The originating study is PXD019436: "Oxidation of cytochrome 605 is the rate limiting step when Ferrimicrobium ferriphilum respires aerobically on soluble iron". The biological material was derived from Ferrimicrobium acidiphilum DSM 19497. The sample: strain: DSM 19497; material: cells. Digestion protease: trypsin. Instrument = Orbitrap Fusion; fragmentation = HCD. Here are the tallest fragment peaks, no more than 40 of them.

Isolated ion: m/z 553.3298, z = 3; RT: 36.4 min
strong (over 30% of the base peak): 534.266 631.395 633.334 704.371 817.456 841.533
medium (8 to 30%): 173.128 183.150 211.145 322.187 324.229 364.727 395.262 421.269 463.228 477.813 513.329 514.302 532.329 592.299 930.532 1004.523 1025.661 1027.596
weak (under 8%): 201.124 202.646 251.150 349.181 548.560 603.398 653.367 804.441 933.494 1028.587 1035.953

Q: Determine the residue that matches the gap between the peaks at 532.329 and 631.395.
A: The gap equals 99.066 and corresponds to valine (V), which has a residue mass of 99.068.

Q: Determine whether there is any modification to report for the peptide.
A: No reportable modification.

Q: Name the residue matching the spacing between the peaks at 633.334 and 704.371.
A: The observed gap, 71.037, agrees with the residue mass of alanine (A), 71.037.

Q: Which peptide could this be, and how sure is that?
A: HLAPLVPLIAVANSSR [almost certain, 99%]

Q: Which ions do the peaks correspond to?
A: 349.18 = y3; 463.23 = y4; 534.27 = y5; 633.33 = y6; 704.37 = y7; 817.46 = y8; 930.53 = y9; 1027.60 = y10; 514.30 = y10^2+; 251.15 = b2; 322.19 = b3; 532.33 = b5; 631.40 = b6; 364.73 = b7^2+; 841.53 = b8; 421.27 = b8^2+; 477.81 = b9^2+; 1025.66 = b10; 513.33 = b10^2+; 603.40 = a6; 183.15 = int PL-28; 211.15 = int PL; 324.23 = int PLI

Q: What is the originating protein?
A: pH-gated potassium channel KcsA (kcsA, A0A0D8FR60), residues 197 to 212.

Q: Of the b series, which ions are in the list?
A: b2, b3, b5, b6, b7, b8, b9 and b10.

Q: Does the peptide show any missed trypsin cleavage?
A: No missed cleavages.

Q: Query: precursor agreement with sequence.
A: The error is 0.0 ppm, given a calculated m/z of 553.3298.